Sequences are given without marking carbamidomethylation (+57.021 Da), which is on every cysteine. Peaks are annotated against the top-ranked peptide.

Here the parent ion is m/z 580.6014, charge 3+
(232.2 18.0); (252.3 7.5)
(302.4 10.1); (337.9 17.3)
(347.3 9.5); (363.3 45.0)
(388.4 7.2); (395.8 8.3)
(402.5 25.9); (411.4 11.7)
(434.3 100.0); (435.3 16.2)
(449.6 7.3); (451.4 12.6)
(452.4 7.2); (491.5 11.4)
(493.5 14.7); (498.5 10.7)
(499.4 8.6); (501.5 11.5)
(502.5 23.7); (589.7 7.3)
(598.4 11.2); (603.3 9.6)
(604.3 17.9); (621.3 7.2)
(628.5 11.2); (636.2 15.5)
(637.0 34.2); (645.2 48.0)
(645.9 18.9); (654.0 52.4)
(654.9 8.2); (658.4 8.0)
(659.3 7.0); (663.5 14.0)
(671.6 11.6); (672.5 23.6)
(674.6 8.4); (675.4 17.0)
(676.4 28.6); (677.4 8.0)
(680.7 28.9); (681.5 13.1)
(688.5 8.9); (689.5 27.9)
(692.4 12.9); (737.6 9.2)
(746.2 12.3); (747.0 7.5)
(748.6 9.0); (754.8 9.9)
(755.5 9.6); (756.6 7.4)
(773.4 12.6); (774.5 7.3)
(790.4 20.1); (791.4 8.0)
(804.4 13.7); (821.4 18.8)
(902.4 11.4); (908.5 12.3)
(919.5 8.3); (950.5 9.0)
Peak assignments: 232.2 y2 | 363.3 y3 | 395.8 y7(2+) | 402.5 b7-H2O(2+) | 411.4 b7(2+) | 434.3 y4 | 435.3 y4 iso1 | 589.7 b10(2+) | 603.3 b5-H2O | 604.3 b5-NH3 | 621.3 b5 | 645.2 b11-H2O(2+) | 654.0 b11(2+) | 658.4 y6-H2O | 675.4 b6-NH3 | 676.4 y6 | 677.4 y6 iso1 | 688.5 y12(2+) | 689.5 b12(2+) | 692.4 b6 | 754.8 b13(2+) | 790.4 y7 | 791.4 y7 iso1 | 821.4 b7 | 919.5 y8 | 950.5 b8
Sequence: QVHQQAEENNQAMGR (firm)
Mods: none
Formula: C68H110N26O26S
Matched intensity: 54%
Bond coverage: 10 of 14
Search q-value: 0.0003
Taxon: Bdellovibrio bacteriovorus

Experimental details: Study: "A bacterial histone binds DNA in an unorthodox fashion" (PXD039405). The sample: organism: Bdellovibrio bacteriovorus; material: cells; extract: sucrose gradient top fraction (soluble cytosolic proteins); method: LTQ Orbitrap Velos, CID, 120 min stepped gradient. Cleavage enzyme: trypsin. Dissociation method: CID. Expect fragment mass errors of up to 0.5 m/z.